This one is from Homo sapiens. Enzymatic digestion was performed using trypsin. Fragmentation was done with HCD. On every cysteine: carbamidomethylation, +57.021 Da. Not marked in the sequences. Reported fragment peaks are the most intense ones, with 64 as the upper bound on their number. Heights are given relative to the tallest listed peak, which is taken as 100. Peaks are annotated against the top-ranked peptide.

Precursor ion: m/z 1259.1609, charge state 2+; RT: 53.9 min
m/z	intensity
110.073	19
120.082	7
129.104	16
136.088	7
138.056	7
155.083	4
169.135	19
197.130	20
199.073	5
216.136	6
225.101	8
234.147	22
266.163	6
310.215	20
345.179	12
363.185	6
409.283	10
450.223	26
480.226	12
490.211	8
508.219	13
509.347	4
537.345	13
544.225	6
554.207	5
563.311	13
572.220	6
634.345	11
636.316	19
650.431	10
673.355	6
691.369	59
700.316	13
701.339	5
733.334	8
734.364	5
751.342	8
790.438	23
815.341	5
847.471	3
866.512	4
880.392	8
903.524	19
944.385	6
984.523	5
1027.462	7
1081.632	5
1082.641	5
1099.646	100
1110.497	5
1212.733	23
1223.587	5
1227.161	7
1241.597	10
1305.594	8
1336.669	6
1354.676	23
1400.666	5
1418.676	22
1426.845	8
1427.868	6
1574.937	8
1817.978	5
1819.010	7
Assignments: 110.073 (imm(H)) | 120.082 (imm(F)) | 129.104 (y1-H2O) | 155.083 (b2-CH4SO) | 169.135 (int. PV-CO) | 197.130 (int. PV) | 216.136 (y2-H2O) | 225.101 (int. SH) | 234.147 (y2) | 266.163 (int. HK) | 310.215 (int. IPV) | 345.179 (y3-H2O) | 409.283 (int. PVLV) | 450.223 (y4) | 508.219 (b5-CH4SO) | 537.345 (int. PVLVGA) | 544.225 (a5) | 554.207 (b5-H2O) | 563.311 (y5) | 572.220 (b5) | 634.345 (y6) | 636.316 (b6-CH4SO) | 673.355 (y7-H2O) | 691.369 (y7) | 700.316 (b6) | 751.342 (b7-CH4SO) | 790.438 (y8) | 815.341 (b7) | 880.392 (b8-CH4SO) | 903.524 (y9) | 944.385 (b8) | 1027.462 (b9-CH4SO) | 1081.632 (y11-H2O) | 1082.641 (y11-H2O iso1) | 1099.646 (y11) | 1212.733 (y12) | 1227.161 (precursor-CH4SO++) | 1241.597 (b11-CH4SO) | 1305.594 (b11) | 1354.676 (b12-CH4SO) | 1400.666 (b12-H2O) | 1418.676 (b12)
Call: AM[Oxidation]ESHKDEFTIIPVLVGALSESK
Probability correct: 0.99
Also possible: none found
Calculated mass: 2516.2832 Da | Explained intensity: 82% | Backbone bonds with an ion: 13 of 22